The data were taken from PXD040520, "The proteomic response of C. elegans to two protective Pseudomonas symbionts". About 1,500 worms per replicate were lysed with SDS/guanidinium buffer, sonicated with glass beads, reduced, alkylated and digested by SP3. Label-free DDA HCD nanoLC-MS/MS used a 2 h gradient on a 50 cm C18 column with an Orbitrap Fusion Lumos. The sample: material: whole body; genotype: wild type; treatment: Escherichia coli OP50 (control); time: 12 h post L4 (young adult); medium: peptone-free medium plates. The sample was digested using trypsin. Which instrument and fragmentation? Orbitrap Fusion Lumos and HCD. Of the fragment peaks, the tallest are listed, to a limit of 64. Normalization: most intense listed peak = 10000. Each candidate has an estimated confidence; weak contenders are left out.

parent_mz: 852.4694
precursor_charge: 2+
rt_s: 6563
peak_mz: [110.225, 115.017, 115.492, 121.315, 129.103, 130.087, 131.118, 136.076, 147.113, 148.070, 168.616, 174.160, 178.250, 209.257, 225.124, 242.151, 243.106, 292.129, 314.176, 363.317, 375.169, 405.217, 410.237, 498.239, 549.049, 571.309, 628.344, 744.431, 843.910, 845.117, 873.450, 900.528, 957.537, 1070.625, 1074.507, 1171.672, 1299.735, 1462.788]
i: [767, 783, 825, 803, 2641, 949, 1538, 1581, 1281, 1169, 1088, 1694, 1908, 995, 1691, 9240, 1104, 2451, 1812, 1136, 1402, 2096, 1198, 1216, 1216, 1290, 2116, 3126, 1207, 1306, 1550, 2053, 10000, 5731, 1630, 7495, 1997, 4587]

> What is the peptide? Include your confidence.
LQYQTLGGVNQIELK
Assignment confidence: 0.99

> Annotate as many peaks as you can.
129.103 = y1-H2O, 130.087 = y1-NH3, 136.076 = imm. Y, 147.113 = y1, 225.124 = b2-NH3, 242.151 = b2, 292.129 = internal-QY, 405.217 = b3, 744.431 = y6, 900.528 = y8, 957.537 = y9, 1070.625 = y10, 1171.672 = y11, 1299.735 = y12, 1462.788 = y13

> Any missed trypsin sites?
Zero missed sites.

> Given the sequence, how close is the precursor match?
Calc. m/z 852.4700, error -0.7 ppm.